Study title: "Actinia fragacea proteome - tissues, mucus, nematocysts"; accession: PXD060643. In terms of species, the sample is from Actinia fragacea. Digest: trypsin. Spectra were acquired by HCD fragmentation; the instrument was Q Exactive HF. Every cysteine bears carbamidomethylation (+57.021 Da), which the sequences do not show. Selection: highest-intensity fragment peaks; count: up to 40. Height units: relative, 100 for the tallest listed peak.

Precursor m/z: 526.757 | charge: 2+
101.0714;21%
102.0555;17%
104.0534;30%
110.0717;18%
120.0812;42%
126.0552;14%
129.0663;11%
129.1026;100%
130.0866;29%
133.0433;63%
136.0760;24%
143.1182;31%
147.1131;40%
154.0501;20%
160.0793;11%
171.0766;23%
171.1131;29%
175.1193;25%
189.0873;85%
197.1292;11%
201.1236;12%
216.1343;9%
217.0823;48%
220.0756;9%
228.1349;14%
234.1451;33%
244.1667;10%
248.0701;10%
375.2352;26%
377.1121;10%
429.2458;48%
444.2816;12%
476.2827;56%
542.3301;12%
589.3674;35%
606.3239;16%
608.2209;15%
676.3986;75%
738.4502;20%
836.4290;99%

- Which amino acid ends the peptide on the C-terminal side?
  Arginine, R.

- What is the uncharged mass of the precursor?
  1051.499 Da [(m/z − 1.00728) × 2].

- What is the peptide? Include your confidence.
  SECSLTSIR, probability 99%

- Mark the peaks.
  imm(E) = 102.06, imm(C(cam)) = 133.04, y1 = 175.12, a2 = 189.09, b2 = 217.08, y3 = 375.24, b3 = 377.11, y4 = 476.28, y5 = 589.37, y6 = 676.40, y7 = 836.43

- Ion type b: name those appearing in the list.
  b2 and b3.

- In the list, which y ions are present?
  y1, y3, y4, y5, y6 and y7.

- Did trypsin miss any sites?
  None were missed.